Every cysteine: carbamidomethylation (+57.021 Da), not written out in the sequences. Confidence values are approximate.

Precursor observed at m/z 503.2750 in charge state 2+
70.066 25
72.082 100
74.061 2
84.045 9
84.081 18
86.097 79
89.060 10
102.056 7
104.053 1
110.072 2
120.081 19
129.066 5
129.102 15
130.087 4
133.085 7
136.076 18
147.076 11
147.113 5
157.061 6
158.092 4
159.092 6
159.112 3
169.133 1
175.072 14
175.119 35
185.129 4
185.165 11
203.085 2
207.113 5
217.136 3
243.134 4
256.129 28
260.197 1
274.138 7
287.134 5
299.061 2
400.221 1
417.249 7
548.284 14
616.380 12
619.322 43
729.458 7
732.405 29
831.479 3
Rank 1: SSVIAMIER
Match confidence: confident
Runners-up: none
Error: +3.0 ppm | Bond coverage: 6 of 8 | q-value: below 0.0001 | Observed mass: 1004.535 Da | Residues the ladder does not order: I7-E8
Assignments: 72.082 -> imm. V, 84.045 -> imm. E-H2O, 86.097 -> imm. L/I, 102.056 -> imm. E, 104.053 -> imm. M, 147.076 -> a2, 157.061 -> b2-H2O, 158.092 -> y1-NH3, 175.072 -> b2, 175.119 -> y1, 185.129 -> internal IA, 203.085 -> internal AM, 243.134 -> internal IE, 256.129 -> b3-H2O, 274.138 -> b3, 287.134 -> y2-NH3, 400.221 -> y3-NH3, 417.249 -> y3, 548.284 -> y4, 619.322 -> y5, 732.405 -> y6, 831.479 -> y7

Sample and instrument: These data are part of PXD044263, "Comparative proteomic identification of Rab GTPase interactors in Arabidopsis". Taxon: Arabidopsis thaliana. Experimental condition: strain: Col-0; material: roots; treatment: naphthyl acetic acid; dose: 5 µM; time: 3 days after treatment (17 days growth); medium: 0.3x Murashige and Skoog, 1% sucrose, liquid; extract: anti-GFP co-immunoprecipitation of crosslinked microsomes. Peptides were generated by digestion with trypsin. The data come from Q Exactive.